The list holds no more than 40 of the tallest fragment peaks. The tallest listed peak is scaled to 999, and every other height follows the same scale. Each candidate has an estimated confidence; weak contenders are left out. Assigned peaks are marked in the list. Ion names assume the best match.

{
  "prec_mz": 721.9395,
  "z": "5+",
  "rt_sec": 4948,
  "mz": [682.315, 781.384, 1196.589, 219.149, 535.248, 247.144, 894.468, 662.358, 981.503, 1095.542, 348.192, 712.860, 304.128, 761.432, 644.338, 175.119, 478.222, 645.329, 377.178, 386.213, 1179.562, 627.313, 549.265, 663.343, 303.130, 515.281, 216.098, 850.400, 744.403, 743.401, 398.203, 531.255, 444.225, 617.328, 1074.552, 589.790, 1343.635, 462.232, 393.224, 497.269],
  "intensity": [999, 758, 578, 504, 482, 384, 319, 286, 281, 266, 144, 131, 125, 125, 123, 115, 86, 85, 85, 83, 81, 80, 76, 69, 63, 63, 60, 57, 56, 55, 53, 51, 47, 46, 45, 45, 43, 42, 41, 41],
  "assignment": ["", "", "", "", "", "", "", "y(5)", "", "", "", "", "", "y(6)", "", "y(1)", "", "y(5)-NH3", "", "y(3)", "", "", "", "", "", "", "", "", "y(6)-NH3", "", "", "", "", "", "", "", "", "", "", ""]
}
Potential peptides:
  RLDHNTEFFSEPFEHNNC(cam)PC(cam)SLLVYIPNR: 60%
Looks chimeric with: VFTNSLVFGTSDR [z=2] - 247.144 -> b(2), 348.192 -> b(3), 377.178 -> y(3), 462.232 -> b(4), 535.248 -> y(5), 549.265 -> b(5), 682.315 -> y(6), 781.384 -> y(7), 894.468 -> y(8), 981.503 -> y(9), 1095.542 -> y(10), 1196.589 -> y(11)

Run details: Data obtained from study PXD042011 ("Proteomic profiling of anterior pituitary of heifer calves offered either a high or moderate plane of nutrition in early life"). Material from Bos taurus was analysed. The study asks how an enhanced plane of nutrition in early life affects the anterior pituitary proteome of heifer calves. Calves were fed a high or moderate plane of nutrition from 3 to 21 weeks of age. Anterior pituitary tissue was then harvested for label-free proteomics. Digestion protease: trypsin. Fragment spectra were generated by HCD and measured on Q Exactive HF.